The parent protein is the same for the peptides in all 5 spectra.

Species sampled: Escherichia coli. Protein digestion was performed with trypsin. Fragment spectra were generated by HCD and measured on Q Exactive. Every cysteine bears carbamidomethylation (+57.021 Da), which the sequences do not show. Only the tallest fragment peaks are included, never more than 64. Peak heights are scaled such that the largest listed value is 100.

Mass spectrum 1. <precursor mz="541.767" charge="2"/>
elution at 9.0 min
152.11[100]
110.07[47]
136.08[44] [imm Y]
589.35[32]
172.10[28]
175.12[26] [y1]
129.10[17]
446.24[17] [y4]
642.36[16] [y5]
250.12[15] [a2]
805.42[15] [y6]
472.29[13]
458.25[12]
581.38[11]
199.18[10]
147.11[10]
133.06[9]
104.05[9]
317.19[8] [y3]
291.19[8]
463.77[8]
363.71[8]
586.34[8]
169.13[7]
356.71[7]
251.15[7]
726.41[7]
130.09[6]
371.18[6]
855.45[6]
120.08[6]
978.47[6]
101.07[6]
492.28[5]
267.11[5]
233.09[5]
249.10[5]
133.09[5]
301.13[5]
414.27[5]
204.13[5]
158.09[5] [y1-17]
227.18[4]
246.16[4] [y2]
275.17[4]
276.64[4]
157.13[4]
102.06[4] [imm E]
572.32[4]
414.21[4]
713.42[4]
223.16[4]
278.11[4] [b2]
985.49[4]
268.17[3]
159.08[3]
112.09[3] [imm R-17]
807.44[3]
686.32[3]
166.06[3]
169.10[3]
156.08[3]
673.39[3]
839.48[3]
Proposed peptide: NYYK(+68.03)EAAR
Conf.: 99%

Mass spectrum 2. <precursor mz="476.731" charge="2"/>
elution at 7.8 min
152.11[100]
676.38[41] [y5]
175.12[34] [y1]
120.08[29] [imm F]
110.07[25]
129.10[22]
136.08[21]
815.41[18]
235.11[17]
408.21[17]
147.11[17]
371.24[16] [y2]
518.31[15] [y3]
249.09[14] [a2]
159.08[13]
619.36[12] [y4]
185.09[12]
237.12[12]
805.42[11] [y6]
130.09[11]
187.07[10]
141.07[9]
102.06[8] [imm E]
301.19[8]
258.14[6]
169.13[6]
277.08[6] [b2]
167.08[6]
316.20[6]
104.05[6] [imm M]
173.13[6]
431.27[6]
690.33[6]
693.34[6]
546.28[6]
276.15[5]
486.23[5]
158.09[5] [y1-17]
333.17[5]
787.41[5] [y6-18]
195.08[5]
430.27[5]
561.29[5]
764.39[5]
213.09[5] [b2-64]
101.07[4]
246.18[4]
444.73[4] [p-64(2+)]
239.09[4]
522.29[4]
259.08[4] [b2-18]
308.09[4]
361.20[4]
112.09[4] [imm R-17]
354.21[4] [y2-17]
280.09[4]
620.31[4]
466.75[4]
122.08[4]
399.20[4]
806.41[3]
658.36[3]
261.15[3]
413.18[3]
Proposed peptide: M(+15.99)EGTFK(+68.03)R
Conf.: 99%

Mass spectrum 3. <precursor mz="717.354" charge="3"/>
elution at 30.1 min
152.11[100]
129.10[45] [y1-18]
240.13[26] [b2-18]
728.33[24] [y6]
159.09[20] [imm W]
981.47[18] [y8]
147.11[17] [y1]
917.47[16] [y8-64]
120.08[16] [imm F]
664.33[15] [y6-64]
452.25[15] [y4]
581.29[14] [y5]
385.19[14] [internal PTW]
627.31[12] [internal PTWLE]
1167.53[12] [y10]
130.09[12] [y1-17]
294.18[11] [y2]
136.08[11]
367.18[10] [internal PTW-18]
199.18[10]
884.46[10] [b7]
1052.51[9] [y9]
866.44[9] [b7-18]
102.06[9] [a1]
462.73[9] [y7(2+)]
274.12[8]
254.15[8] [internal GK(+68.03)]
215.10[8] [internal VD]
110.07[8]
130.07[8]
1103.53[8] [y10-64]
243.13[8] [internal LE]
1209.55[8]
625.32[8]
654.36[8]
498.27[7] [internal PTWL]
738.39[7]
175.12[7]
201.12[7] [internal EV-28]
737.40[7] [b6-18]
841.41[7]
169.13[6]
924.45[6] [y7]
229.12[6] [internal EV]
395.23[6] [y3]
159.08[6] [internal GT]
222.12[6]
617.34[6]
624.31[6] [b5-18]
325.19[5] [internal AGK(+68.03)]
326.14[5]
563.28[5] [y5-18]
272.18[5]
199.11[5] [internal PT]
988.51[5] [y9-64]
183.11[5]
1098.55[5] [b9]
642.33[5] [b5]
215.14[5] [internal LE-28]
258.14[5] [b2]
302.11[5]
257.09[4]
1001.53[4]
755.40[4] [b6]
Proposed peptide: EKPTWLEVDAGK(+68.03)M(+15.99)EGTFK
Conf.: 99%

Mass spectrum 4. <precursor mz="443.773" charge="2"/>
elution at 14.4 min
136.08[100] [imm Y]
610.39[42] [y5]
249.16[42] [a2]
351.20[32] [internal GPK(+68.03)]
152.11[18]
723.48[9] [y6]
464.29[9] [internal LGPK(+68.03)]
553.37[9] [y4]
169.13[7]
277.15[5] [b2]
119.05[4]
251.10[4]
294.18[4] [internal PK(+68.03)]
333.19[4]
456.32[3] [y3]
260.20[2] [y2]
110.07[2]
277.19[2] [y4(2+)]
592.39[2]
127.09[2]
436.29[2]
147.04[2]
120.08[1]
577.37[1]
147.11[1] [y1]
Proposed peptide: YLGPK(+68.03)LK
Conf.: 99%

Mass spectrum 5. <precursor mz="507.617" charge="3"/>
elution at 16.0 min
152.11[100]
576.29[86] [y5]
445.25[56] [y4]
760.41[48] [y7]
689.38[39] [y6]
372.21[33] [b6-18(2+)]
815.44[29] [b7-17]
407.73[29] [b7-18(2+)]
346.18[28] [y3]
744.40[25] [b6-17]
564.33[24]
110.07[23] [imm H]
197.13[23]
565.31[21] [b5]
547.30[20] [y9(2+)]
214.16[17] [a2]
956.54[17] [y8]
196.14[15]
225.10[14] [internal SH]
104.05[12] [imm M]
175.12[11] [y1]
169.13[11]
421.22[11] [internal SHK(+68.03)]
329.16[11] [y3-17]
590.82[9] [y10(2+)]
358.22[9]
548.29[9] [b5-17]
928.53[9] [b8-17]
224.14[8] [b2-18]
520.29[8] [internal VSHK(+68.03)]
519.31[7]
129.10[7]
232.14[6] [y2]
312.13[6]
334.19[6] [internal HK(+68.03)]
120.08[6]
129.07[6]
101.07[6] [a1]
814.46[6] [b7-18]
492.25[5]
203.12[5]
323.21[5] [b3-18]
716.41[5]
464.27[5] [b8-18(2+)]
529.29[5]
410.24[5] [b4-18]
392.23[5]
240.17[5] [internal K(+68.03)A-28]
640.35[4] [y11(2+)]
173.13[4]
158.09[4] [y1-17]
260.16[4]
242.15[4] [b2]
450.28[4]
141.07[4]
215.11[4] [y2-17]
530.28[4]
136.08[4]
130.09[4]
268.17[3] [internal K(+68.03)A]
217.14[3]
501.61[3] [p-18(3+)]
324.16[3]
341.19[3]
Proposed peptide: QLVSHK(+68.03)AIMVNGR
Conf.: 99%

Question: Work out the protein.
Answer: Small ribosomal subunit protein uS4 (rpsD, P0A7W0).

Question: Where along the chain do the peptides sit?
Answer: YLGPKLK (4-10), NYYKEAAR (74-81), QLVSHKAIMVNGR (116-128), EKPTWLEVDAGKMEGTFK (166-183), MEGTFKR (178-184).

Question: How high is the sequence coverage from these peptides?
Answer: Sequence coverage is 23% (47 of 206 residues).